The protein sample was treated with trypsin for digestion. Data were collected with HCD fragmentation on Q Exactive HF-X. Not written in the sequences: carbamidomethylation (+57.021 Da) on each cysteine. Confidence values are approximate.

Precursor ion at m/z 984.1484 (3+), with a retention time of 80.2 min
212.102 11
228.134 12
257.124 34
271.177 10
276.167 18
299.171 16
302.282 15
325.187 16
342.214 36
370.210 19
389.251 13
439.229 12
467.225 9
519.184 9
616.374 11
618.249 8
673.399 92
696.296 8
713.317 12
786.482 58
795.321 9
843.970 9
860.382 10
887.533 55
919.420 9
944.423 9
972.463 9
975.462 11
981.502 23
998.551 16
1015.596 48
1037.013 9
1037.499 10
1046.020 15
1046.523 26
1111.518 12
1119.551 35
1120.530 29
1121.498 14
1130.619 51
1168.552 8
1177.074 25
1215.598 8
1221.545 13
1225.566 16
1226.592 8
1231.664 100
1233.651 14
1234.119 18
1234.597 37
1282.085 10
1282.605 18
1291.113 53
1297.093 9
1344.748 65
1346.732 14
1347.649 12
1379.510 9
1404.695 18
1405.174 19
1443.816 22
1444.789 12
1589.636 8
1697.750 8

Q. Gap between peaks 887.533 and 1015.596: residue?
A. Taking the difference yields 128.063, in agreement with glutamine (Q), residue mass 128.059.

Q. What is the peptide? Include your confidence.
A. AAGGLNNDFECDDKVLTDQTIGNLLTR (prob. 99%)

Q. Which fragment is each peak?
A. {"y2": 276.167, "y3": 389.251, "y5": 616.374, "y6": 673.399, "y7": 786.482, "y8": 887.533, "y9": 1015.596, "y10": 1130.619, "y11": 1231.664, "y12": 1344.748, "y13": 1443.816, "y15^2": 843.970, "y17^2": 981.502, "y18^2": 1046.020, "y19^2": 1119.551, "y20^2": 1177.074, "y22^2": 1291.113, "y23^2": 1347.649, "y25^2": 1404.695, "b4": 257.124, "b5": 370.210, "b8": 713.317, "b9": 860.382, "b13": 1379.510, "y9-17": 998.551, "y18-18^2": 1037.013, "y18-17^2": 1037.499, "y20-17^2": 1168.552, "y21-17^2": 1225.566, "y22-17^2": 1282.605, "b6-17": 467.225, "b8-17": 696.296, "b15-17": 1589.636, "b15-17^2": 795.321, "a5": 342.214, "int(LN)": 228.134, "int(AGGL)": 299.171, "int(CDDK)": 519.184, "y18^2 iso1": 1046.523}